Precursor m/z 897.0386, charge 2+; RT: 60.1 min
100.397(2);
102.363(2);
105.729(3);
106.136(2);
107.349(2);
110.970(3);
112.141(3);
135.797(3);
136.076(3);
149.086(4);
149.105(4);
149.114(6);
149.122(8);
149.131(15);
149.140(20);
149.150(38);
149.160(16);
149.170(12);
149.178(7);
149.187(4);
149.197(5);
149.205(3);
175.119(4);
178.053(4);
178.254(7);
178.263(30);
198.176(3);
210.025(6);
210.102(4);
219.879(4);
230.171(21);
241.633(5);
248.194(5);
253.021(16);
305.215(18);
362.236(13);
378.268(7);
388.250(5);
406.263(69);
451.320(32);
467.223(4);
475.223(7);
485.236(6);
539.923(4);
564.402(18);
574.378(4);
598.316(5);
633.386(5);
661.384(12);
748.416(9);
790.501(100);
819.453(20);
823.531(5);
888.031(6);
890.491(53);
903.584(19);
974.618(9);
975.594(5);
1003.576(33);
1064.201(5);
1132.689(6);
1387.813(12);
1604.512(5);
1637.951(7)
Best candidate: (tmtpro)-TPSASAALPELK(tmtpro)
Probability: 99%
Runners-up: none
Modified residues: a TMTpro tag on the N-terminus and a TMTpro tag on K12
Formula: C68[13C]14H139N15[15N]4O24
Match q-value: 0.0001
Protein's organism: Mus musculus
Precursor neutral mass: 1792.063 Da
Residues the ladder does not order: P2-A4, P9-E10
Annotated peaks: whole tag at 305.22; a1 at 378.27; b1 at 406.26; y1 at 451.32; int(PSASAA) at 485.24; y2 at 564.40; a4 at 633.39; b4 at 661.38; b5 at 748.42; y4 at 790.50; b6 at 819.45; parent-18(2+) at 888.03; b7 at 890.49; y5 at 903.58; y6 at 974.62; b8 at 1003.58; y8 at 1132.69; y11 at 1387.81

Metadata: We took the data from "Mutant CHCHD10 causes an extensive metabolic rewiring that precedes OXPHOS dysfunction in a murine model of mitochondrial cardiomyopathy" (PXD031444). Sample origin: Mus musculus. Recorded for this sample: material: heart. Digest: trypsin. For these measurements the instrument was Orbitrap Fusion Lumos and fragmentation was done by HCD.